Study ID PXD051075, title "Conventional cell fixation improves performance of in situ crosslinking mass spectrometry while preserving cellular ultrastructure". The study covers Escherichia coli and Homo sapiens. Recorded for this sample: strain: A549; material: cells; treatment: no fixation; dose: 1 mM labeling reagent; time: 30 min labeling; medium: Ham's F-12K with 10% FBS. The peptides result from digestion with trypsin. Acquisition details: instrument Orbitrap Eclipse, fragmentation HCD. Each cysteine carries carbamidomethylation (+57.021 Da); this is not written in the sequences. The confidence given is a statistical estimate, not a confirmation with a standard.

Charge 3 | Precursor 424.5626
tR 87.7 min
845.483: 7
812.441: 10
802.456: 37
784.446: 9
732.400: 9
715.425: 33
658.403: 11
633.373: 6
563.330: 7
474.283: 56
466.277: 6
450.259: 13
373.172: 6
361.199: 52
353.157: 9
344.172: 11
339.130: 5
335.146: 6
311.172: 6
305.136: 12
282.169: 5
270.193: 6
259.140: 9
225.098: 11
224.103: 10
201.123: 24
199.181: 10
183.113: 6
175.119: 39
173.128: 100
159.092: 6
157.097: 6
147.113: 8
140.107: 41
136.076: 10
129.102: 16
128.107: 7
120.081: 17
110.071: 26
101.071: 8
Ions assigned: y1 (175.12); y2 (361.20); y3 (474.28); y4 (658.40); y5 (715.43); y6 (802.46); y7++ (450.26); b2 (201.12); b4 (373.17); y2-NH3 (344.17); y6-H2O (784.45); b2-H2O (183.11); a2 (173.13); W immonium (159.09)
Assignment: TVDGPSGK(+56.03)LWR
How sure: 90%
Elemental formula: C57H90N16O17 | Mass error: -0.8 ppm | Bond coverage: 8 of 10 | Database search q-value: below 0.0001 | Species: Homo sapiens | Observed mass: 1270.666 Da